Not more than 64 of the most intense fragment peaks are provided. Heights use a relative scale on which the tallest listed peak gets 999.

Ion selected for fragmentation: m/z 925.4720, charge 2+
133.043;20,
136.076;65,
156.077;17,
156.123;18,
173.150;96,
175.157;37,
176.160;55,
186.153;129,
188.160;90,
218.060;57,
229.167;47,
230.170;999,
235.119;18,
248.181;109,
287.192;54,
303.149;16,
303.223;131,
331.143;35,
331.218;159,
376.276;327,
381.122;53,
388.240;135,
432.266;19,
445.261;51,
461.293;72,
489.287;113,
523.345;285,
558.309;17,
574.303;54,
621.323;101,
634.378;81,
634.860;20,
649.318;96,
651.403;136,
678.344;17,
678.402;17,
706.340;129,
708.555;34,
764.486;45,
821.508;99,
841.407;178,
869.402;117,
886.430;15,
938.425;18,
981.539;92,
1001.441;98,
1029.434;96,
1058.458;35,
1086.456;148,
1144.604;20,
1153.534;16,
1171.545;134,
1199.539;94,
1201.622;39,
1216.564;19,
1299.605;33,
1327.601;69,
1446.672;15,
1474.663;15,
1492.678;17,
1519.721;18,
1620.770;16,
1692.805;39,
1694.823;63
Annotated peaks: 376.276 y1; 523.345 y2; 651.403 y3; 764.486 y4; 821.508 y5; 981.539 y6; 1144.604 y7; 1201.622 y8; 1519.721 y11; 331.218 b1; 388.240 b2; 489.287 b3; 649.318 b4; 706.340 b5; 869.402 b6; 1029.434 b7; 1086.456 b8; 1199.539 b9; 1327.601 b10; 1474.663 b11; 634.378 y3-NH3; 303.223 a1; 461.293 a3; 621.323 a4; 678.344 a5; 841.407 a6; 1001.441 a7; 1058.458 a8; 1171.545 a9; 1299.605 a10; 1446.672 a11; 218.060 internal C[+57.0215]G; 331.143 internal C[+57.0215]GL; 381.122 internal C[+57.0215]GY; 133.043 imm C(cam); 136.076 imm Y; 230.170 tag ion
Interpretation: [+229.1629]-TGTC[+57.0215]GYC[+57.0215]GLQFK[+229.1629]
Probability: 99%
PTMs: a TMT 6/10/11-plex tag on the N-terminus, carbamidomethylation on C4, carbamidomethylation on C7 and a TMT 6/10/11-plex tag on K12
Precursor mass error: +1.4 ppm
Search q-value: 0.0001
From protein: NADH dehydrogenase [ubiquinone] iron-sulfur protein 6, mitochondrial (Ndufs6, P52503)
Position in protein: 101-112
Residues the ladder does not order: none

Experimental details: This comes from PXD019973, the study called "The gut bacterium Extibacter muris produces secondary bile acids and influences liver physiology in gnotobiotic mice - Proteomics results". Species: Mus musculus. Recorded for this sample: material: liver. Cleaved with trypsin. What were the spectra measured on? Q Exactive HF.